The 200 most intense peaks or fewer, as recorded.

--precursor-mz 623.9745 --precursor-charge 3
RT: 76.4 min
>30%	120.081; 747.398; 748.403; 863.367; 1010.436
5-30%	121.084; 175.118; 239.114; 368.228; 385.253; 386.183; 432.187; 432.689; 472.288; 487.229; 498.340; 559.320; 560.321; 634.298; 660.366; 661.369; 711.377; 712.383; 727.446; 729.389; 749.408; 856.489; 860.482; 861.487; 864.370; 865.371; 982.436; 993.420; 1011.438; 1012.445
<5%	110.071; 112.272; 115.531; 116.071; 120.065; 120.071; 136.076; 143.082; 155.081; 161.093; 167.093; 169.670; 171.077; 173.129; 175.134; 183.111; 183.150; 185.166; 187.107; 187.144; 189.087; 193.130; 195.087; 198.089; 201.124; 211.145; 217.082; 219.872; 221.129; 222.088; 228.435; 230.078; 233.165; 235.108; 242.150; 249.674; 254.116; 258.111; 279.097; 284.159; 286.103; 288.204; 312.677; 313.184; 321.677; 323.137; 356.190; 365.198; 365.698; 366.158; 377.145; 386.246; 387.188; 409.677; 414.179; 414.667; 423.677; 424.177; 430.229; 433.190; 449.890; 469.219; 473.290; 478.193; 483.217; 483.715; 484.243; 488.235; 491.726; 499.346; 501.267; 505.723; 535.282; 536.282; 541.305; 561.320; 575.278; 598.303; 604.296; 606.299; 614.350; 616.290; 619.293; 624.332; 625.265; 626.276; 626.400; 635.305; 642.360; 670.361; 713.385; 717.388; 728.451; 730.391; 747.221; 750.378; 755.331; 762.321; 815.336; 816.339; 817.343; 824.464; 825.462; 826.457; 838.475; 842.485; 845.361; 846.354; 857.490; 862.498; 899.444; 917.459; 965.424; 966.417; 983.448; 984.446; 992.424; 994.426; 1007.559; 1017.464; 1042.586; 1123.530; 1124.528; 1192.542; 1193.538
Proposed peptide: THFTFNDFISTSSPLR (0.99)
Mods: none
Chemical formula: C85H124N22O26
Error: -2.2 ppm
Intensity explained: 74%
Bond coverage: 13 of 15
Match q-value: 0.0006
Marked peaks: [(110.071, "imm H"), (120.081, "imm F"), (121.084, "imm F iso1"), (173.129, "int IS-CO"), (175.118, "y1"), (183.111, "int IS-H2O"), (183.150, "int PL-CO"), (193.130, "y3^2+"), (201.124, "int IS"), (211.145, "int PL"), (230.078, "int ND"), (239.114, "b2"), (288.204, "y2"), (365.198, "y7-H2O^2+"), (365.698, "y7-H2O^2+ iso1"), (366.158, "b6-NH3^2+"), (368.228, "y3-NH3"), (377.145, "int FND"), (385.253, "y3"), (386.183, "b3"), (387.188, "b3 iso1"), (423.677, "b7-NH3^2+"), (424.177, "b7-NH3^2+ iso1"), (432.187, "b7^2+"), (432.689, "b7^2+ iso1"), (433.190, "b7^2+ iso2"), (469.219, "b4-H2O"), (472.288, "y4"), (473.290, "y4 iso1"), (478.193, "int TFND"), (487.229, "b4"), (488.235, "b4 iso1"), (505.723, "b8^2+"), (541.305, "y5-H2O"), (559.320, "y5"), (560.321, "y5 iso1"), (561.320, "y5 iso2"), (606.299, "a5"), (616.290, "b5-H2O"), (634.298, "b5"), (635.305, "b5 iso1"), (642.360, "y6-H2O"), (660.366, "y6"), (661.369, "y6 iso1"), (729.389, "y7-H2O"), (730.391, "y7-H2O iso1"), (747.398, "y7"), (748.403, "y7 iso1"), (749.408, "y7 iso2"), (845.361, "b7-H2O"), (860.482, "y8"), (861.487, "y8 iso1"), (863.367, "b7"), (864.370, "b7 iso1"), (865.371, "b7 iso2"), (982.436, "a8"), (983.448, "a8 iso1"), (984.446, "a8 iso2"), (992.424, "b8-H2O"), (1007.559, "y9"), (1010.436, "b8"), (1011.438, "b8 iso1"), (1012.445, "b8 iso2"), (1123.530, "b9"), (1124.528, "b9 iso1"), (1192.542, "b10-H2O"), (1193.538, "b10-H2O iso1")]
Probably mixed in: STLQAISESVETQPLLR, 3+, precursor 624.67. Ions: b2 189.087, b4 430.229, y4 498.340, b5 501.267, b6 614.350, y5 626.400, y6 727.446, y7 856.489, b9 917.459, y9 1042.586

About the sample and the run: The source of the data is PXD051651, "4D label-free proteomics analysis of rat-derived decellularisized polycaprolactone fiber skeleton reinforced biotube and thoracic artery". The biological material was derived from Rattus norvegicus. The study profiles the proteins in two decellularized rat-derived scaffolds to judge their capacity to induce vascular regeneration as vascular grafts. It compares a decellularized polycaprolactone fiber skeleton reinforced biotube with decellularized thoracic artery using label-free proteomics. Recorded for this sample: material: decellularized polycaprolactone fiber reinforced biotube. Peptides were generated by digestion with trypsin. Instrument = Orbitrap Fusion; fragmentation = HCD.